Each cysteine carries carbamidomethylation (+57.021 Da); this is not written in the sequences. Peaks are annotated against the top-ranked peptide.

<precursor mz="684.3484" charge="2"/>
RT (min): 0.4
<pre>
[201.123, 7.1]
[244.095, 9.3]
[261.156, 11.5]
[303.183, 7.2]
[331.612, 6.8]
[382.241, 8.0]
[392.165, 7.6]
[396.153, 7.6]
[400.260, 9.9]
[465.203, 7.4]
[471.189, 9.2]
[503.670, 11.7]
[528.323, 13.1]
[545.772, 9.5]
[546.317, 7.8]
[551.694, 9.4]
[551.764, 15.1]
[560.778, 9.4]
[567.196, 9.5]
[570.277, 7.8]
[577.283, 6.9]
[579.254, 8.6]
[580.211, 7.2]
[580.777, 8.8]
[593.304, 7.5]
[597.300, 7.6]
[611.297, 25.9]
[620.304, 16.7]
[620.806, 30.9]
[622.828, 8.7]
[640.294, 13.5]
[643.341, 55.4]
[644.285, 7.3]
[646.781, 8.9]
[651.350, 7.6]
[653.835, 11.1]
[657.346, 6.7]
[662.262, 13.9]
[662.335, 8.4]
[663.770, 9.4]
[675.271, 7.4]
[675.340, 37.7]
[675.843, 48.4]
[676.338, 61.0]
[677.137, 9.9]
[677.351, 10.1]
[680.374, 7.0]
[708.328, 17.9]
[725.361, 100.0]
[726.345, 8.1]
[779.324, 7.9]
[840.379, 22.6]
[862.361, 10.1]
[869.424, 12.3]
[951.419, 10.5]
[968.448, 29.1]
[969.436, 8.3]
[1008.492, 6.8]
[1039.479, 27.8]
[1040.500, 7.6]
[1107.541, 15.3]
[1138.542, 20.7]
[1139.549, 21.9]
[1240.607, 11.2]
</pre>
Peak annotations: 261.156 = y2 | 725.361 = y6 | 840.379 = y7 | 968.448 = y8 | 1039.479 = y9 | 1138.542 = y10 | 620.304 = y11++ | 400.260 = b4 | 528.323 = b5 | 643.341 = b6 | 869.424 = b8 | 1107.541 = b10 | 611.297 = b11++ | 708.328 = y6-NH3 | 951.419 = y8-NH3 | 560.778 = y10-H2O++ | 382.241 = b4-H2O | 545.772 = b10-NH3++ | 675.340 = p-H2O++ | 675.843 = p-NH3++ | 201.123 = int. TV | 244.095 = int. QD | 579.254 = int. PETHN | 676.338 = p-NH3++ isotope | 1139.549 = y10 isotope
Best hit: KTVAQDPETHNK (99%)
Calculated monoisotopic mass: 1366.6841 Da
Share of listed intensity explained: 62%
Cleavages seen: 9 of 11
Order taken from the database: P7-E8, T9-H10

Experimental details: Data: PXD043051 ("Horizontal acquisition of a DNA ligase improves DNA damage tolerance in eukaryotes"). Species of origin: Adineta vaga. Experimental condition: material: whole animal soluble protein extract. The proteins had been digested by trypsin. Acquisition instrument: timsTOF Pro.